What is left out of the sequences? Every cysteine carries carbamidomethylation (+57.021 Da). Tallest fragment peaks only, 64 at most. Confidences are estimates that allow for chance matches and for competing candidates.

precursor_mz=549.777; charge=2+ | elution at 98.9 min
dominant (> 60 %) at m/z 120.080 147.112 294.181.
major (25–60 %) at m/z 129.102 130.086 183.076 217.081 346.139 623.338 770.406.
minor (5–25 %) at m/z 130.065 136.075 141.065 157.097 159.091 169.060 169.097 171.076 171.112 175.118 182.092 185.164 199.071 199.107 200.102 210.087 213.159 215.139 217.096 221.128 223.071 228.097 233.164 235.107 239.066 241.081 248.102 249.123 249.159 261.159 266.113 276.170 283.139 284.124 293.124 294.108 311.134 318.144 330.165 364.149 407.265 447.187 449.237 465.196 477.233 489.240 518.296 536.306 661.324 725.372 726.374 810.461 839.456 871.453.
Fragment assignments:
| m/z | ion |
|---|---|
| 147.112 | y1 +K |
| 294.181 | y2 +F |
| 407.265 | y3 +I |
| 536.306 | y4 +E |
| 623.338 | y5 +S |
| 770.406 | y6 +F |
| 871.453 | y7 +T |
| 141.065 | b1 +[Delta:H(2)C(2)]-N |
| 228.097 | b2 +S |
| 129.102 | y1-18 |
| 130.086 | y1-17 |
| 276.170 | y2-18 |
| 518.296 | y4-18 |
| 210.087 | b2-18 |
| 311.134 | b3-18 |
| 200.102 | a2 |
| 199.071 | SE-18 internal |
| 217.081 | SE internal |
| 217.096 | FS-18 internal |
| 221.128 | TF-28 internal |
| 233.164 | IF-28 internal |
| 235.107 | FS internal |
| 249.123 | TF internal |
| 261.159 | IF internal |
| 330.165 | SEI internal |
| 346.139 | FSE-18 internal |
| 364.149 | FSE internal |
| 465.196 | TFSE internal |
| 477.233 | FSEI internal |
| 120.080 | Imm-F |
Candidates:
* [Delta:H(2)C(2)]-NSTFSEIFK: fairly high
Modifications: an acetaldehyde adduct on the N-terminus
Monoisotopic mass: 1097.5393 Da
Bonds covered: 8 of 8
Organism: Homo sapiens
Order not fixed by the main ion series: none

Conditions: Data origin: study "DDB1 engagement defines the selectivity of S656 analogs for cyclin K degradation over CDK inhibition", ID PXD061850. The material is from Homo sapiens. Sample conditions: strain: OCI-AML5; material: cells. Peptides were produced with trypsin as the protease. Which instrument and fragmentation? Q Exactive HF and HCD.